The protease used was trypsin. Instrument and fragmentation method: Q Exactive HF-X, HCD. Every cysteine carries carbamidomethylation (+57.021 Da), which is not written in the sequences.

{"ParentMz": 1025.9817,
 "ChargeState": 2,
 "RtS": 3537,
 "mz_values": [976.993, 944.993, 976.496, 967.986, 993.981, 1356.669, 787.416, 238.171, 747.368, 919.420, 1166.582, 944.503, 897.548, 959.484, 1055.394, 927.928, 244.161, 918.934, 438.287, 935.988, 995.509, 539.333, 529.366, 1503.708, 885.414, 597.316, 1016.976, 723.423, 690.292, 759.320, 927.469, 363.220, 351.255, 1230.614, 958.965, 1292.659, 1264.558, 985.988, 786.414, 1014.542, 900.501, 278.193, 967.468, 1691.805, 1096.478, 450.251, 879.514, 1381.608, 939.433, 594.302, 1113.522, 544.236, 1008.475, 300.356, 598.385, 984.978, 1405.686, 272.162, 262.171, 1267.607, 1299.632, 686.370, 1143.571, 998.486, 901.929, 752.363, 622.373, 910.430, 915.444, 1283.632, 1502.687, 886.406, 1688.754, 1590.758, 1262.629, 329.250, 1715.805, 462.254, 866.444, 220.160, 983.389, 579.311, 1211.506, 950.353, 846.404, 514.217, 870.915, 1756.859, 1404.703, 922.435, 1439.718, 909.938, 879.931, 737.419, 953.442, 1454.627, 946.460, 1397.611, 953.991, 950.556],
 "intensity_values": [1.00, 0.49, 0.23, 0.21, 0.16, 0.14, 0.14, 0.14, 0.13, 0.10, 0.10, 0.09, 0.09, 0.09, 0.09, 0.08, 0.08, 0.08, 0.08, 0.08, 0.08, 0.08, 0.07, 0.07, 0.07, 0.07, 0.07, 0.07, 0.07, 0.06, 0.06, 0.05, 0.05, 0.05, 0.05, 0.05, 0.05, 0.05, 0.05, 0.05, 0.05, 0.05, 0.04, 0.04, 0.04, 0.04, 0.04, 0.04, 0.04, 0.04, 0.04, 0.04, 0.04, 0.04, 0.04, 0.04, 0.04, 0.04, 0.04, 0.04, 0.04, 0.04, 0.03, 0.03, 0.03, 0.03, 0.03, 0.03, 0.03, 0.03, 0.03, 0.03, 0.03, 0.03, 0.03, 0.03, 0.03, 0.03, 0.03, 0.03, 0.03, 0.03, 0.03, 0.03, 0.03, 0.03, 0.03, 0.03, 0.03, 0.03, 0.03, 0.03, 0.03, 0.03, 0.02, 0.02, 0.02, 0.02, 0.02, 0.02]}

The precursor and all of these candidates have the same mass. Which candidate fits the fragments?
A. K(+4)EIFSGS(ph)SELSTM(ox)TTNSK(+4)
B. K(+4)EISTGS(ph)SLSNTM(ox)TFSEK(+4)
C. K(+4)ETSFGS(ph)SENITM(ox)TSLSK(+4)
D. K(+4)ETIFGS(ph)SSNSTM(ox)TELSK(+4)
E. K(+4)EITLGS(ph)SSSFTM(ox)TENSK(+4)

(C)

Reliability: good
Other possibilities: K(+4)ETSFGSS(ph)ENITM(ox)TSLSK(+4) [speculative]
What each peak is, taking the likeliest candidate: 220.160 -> y2-H2O; 238.171 -> y2; 244.161 -> b2-H2O; 262.171 -> b2; 351.255 -> y3; 363.220 -> b3; 438.287 -> y4; 450.251 -> b4; 539.333 -> y5; 579.311 -> b5-H2O; 597.316 -> b5; 622.373 -> y6-CH4SO; 686.370 -> y6; 723.423 -> y7-CH4SO; 752.363 -> y14-H3PO4²⁺; 787.416 -> y7; 846.404 -> y16-H3PO4²⁺; 886.406 -> y16-H2O²⁺; 900.501 -> y8; 901.929 -> b17-H3PO4²⁺; 939.433 -> b9-H3PO4; 976.993 -> parent-H3PO4²⁺; 993.981 -> parent-CH4SO²⁺; 1014.542 -> y9; 1016.976 -> parent-H2O²⁺; 1143.571 -> y10; 1166.582 -> b11-H3PO4; 1230.614 -> y11; 1264.558 -> b11; 1267.607 -> b12-H3PO4; 1299.632 -> y12-H3PO4; 1356.669 -> y13-H3PO4; 1397.611 -> y12; 1454.627 -> y13; 1503.708 -> y14-H3PO4; 1590.758 -> y15-H3PO4; 1688.754 -> y15; 1691.805 -> y16-H3PO4; 1715.805 -> b16-H3PO4